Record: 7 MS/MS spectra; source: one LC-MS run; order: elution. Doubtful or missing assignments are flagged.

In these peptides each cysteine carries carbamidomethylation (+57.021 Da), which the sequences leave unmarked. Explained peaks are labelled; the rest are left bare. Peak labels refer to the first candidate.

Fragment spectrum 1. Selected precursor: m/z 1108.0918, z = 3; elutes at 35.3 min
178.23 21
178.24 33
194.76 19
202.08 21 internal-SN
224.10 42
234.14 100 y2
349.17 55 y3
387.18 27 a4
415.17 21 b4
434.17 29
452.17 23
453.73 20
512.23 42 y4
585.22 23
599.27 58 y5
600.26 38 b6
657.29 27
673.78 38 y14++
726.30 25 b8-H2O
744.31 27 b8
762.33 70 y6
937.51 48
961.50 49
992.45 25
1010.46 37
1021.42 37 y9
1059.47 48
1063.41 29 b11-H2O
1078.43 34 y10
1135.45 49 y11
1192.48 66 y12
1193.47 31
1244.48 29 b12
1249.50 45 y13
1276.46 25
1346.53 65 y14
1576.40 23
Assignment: GYGHGQGSYSSYSNSYNS(ph)PGGGGGSDYSYDSK (weak); alternatively GYGHGQGSYSSYSNS(ph)YNSPGGGGGSDYSYDSK (very weak); alternatively GYGHGQGSYSSYS(ph)NSYNSPGGGGGSDYSYDSK (very weak); alternatively GYGHGQGSYSS(ph)YSNSYNSPGGGGGSDYSYDSK (very weak)
Positional isomers that this scan does not fully resolve.

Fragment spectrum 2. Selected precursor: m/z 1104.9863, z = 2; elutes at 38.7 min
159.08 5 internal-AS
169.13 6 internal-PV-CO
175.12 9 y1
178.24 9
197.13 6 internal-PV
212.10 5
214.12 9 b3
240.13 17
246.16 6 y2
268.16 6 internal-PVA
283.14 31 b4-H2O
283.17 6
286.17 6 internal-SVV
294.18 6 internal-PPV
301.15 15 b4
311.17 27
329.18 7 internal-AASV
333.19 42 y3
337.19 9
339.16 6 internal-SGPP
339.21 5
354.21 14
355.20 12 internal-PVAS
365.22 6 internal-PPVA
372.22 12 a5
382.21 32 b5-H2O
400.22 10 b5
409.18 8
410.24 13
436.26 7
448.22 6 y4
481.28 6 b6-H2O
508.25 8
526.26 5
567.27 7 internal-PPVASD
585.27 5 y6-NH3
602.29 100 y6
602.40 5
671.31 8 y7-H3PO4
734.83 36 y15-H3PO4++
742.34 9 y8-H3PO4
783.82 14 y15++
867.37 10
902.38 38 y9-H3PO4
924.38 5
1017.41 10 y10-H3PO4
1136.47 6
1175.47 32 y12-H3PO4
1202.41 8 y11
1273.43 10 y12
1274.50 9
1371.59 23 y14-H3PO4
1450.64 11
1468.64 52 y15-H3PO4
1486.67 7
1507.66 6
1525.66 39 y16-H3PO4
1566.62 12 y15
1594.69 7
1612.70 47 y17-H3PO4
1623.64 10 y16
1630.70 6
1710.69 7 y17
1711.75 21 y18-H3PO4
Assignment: AAASVVSGPPVASDCAS(ph)PGDSAR (very strong)

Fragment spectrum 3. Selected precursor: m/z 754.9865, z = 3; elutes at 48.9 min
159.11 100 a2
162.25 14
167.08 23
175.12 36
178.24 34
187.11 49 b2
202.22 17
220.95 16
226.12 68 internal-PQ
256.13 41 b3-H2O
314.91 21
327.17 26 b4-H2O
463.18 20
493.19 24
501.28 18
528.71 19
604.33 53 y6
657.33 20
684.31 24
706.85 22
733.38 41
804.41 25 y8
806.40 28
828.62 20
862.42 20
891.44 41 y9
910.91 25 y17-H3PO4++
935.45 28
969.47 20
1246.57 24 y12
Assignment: SVSAPQIS(ph)S(ph)PEESAEGADTIK (weak); alternatively SVS(ph)APQISS(ph)PEESAEGADTIK (very weak); alternatively SVS(ph)APQIS(ph)SPEESAEGADTIK (very weak)
Positional isomers that this scan does not fully resolve.

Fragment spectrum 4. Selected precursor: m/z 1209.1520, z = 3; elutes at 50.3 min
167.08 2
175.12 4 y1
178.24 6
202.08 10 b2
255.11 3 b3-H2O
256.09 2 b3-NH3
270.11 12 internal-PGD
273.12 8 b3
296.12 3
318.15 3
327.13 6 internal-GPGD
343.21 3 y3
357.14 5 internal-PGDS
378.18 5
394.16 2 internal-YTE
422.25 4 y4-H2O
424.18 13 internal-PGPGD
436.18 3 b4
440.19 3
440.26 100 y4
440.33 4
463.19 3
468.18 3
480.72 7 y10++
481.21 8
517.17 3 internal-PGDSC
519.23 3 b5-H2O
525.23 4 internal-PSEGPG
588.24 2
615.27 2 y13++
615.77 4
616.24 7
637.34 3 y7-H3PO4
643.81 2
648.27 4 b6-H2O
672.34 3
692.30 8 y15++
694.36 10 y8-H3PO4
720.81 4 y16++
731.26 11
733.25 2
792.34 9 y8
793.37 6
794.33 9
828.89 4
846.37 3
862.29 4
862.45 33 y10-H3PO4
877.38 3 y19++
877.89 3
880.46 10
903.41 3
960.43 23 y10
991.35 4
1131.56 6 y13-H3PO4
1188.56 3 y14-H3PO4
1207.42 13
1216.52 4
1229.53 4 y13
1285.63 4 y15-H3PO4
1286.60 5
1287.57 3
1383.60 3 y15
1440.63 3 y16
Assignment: NSAYTEPGDSCVDMETDPSEGPGPGDPAGGGT(ph)PPAR (strong)
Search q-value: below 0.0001

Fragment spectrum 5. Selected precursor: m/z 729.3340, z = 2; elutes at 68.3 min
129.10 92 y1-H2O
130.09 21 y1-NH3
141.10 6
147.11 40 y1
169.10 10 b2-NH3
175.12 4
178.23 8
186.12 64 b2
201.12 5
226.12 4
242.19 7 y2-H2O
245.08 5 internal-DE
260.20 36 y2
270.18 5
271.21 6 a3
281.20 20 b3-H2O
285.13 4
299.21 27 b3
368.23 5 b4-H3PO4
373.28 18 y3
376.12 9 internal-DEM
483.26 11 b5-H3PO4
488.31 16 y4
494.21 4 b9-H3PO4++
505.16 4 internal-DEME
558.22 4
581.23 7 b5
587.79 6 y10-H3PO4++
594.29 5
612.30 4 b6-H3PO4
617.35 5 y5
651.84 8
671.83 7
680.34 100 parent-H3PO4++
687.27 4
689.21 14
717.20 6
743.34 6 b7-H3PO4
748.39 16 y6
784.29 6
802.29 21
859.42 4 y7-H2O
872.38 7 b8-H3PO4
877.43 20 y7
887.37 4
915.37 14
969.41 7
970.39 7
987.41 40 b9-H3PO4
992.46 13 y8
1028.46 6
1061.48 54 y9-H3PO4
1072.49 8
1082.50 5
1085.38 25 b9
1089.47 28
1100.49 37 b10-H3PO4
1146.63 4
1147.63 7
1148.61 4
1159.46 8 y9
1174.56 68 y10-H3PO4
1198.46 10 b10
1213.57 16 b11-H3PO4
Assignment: GKIS(ph)DEMEDIIK (very strong)
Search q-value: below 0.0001

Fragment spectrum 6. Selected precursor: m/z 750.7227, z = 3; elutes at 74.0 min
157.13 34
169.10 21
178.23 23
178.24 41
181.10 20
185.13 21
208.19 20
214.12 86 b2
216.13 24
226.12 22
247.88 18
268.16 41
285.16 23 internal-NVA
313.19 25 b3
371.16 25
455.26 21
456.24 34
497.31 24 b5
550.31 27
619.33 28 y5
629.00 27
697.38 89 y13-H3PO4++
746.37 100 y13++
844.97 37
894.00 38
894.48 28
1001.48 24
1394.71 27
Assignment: VNVALVYPPTPTVIS(ph)PCSKK (moderate); alternatively VNVALVYPPT(ph)PTVISPCSKK (very weak); alternatively VNVALVYPPTPT(ph)VISPCSKK (very weak)
Positional isomers that this scan does not fully resolve.

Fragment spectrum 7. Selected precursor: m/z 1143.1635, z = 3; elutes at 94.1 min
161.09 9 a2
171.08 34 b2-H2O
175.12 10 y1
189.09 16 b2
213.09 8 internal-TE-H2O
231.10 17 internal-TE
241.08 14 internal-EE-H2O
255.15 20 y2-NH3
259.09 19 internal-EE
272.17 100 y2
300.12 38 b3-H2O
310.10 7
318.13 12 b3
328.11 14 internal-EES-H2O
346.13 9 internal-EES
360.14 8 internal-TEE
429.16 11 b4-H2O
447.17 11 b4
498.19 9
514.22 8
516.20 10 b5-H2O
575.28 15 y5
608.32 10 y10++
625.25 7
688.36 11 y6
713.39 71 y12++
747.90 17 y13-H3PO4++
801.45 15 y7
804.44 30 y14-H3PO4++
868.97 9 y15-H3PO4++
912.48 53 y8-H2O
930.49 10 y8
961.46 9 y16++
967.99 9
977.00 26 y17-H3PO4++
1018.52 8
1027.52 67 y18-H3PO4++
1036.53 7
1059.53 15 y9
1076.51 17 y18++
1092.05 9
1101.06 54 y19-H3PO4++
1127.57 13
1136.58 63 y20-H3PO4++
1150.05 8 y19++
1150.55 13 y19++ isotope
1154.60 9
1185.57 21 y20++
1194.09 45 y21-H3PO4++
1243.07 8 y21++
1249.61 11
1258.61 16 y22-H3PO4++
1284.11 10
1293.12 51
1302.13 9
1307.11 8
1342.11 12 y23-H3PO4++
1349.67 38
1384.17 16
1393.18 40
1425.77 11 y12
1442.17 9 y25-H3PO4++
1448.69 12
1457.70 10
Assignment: STEESLS(ph)EDAFTESELS(ph)PIREELLSSEPR (moderate); alternatively STEES(ph)LSEDAFTESELS(ph)PIREELLSSEPR (very weak)
Positional isomers that this scan does not fully resolve.

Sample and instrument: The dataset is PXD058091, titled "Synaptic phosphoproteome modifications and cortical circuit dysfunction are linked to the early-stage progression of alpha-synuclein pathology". The sample material stems from Mus musculus. Recorded for this sample: strain: C57; material: sensorimotor cortex homogenate; treatment: alpha-synuclein preformed fibrils; time: 3 months post-injection; extract: phosphopeptide enrichment (PolyMAC). Digest: trypsin. These are HCD spectra acquired on Orbitrap Fusion Lumos.